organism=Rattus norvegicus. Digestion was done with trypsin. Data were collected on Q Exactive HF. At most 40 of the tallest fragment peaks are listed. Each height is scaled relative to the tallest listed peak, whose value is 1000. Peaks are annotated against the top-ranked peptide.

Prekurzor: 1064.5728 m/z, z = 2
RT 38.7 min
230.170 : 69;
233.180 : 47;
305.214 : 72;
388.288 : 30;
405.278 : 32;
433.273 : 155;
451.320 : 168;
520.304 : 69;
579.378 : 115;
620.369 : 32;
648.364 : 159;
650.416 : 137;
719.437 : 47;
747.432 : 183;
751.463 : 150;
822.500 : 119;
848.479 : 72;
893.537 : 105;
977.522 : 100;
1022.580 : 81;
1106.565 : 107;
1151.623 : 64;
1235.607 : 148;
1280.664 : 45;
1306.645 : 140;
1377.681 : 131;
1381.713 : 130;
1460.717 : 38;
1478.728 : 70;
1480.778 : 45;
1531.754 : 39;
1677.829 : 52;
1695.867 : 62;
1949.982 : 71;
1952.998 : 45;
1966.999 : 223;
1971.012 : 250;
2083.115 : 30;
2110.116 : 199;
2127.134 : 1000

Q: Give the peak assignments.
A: 305.214 intact tag; 405.278 a1; 433.273 b1; 451.320 y1; 520.304 b2; 579.378 y2; 620.369 a3; 648.364 b3; 650.416 y3; 719.437 a4; 747.432 b4; 751.463 y4; 822.500 y5; 848.479 b5; 893.537 y6; 977.522 b6; 1022.580 y7; 1106.565 b7; 1151.623 y8; 1235.607 b8; 1280.664 y9; 1306.645 b9; 1377.681 b10; 1381.713 y10; 1460.717 b11-18; 1478.728 b11; 1480.778 y11; 1531.754 b12-18; 1677.829 b13; 1695.867 y13

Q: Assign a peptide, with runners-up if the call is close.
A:
- (tmtpro)-QSQVTEEEAATAQK(tmtpro) - 99%

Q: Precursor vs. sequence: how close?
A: The calculated value is m/z 1064.5725, and the resulting error is +0.3 ppm.

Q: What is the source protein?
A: A-kinase anchor protein 12 (Akap12, Q5QD51), residues 1173 to 1186.

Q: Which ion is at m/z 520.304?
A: Identity of m/z 520.304: b2 - the first 2 residues (QS), charge 1+.